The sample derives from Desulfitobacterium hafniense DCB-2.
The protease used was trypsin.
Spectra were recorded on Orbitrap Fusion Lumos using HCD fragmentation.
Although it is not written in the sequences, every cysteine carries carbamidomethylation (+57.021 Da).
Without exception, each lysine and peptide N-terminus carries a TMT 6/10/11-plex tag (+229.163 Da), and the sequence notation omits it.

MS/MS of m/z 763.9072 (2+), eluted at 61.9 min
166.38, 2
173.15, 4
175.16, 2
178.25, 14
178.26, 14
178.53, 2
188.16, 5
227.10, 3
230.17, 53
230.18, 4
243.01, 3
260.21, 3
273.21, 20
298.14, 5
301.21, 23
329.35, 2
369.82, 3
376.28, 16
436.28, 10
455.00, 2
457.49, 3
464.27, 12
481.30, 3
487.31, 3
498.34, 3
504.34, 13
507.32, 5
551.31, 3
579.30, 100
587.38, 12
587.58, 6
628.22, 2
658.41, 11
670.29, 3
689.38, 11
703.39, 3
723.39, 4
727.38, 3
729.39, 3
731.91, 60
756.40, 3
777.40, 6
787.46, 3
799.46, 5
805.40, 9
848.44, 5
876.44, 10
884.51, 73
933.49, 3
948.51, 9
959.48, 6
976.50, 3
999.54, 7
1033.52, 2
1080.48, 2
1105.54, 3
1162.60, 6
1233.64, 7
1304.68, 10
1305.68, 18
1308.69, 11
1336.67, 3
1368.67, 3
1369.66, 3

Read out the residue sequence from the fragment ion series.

The precursor appears at m/z 763.9072 with charge 2+; its neutral mass is 1525.800 Da.

We read the y series from the C-terminus, starting from water plus a proton (19.018):
y1 376.28: +357.26 = K(+229.16)
y2 504.34: +128.06 = Q
y? 948.51: +444.17 = an unassigned stretch
The last y ion falls 578.30 short of MH+, which corresponds to tentatively W + Y, after taking off the terminal +229.16, order unknown

b ions in order from the N-terminus, measured from a proton (1.007):
b1 301.21: +300.20 = A with the terminal +229.16
b2 464.27: +163.06 = Y
b3 579.30: +115.03 = D
b5 805.40: +226.10 = tentatively E + P, order unknown
b6 876.44: +71.04 = A
Subtract the last b ion from the whole peptide (MH+, less water): 632.36 = an unassigned stretch

Given the precursor mass, the b ion at 876.44 and the y ion at 504.34 break bonds that are 147.03 apart: M(+15.99)

Sequence with mass gaps: AYD{226.10}AM[+15.9949]QK.

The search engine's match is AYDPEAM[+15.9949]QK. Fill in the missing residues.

PE weighs 226.095, for the gap of 226.10.
The whole peptide comes to 1525.785 Da, against 1525.800 measured.

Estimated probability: 0.99
Fragment matches:
mz,ion
230.17,intact tag
273.21,a1
298.14,internal PEA
301.21,b1
376.28,y1
436.28,a2
464.27,b2
487.31,y2-NH3
504.34,y2
551.31,a3
579.30,b3
587.38,y3-CH4SO
658.41,y4-CH4SO
731.91,parent-CH4SO++
777.40,a5
787.46,y5-CH4SO
805.40,b5
848.44,a6
876.44,b6
884.51,y6-CH4SO
948.51,y6
959.48,b7-CH4SO
999.54,y7-CH4SO
1162.60,y8-CH4SO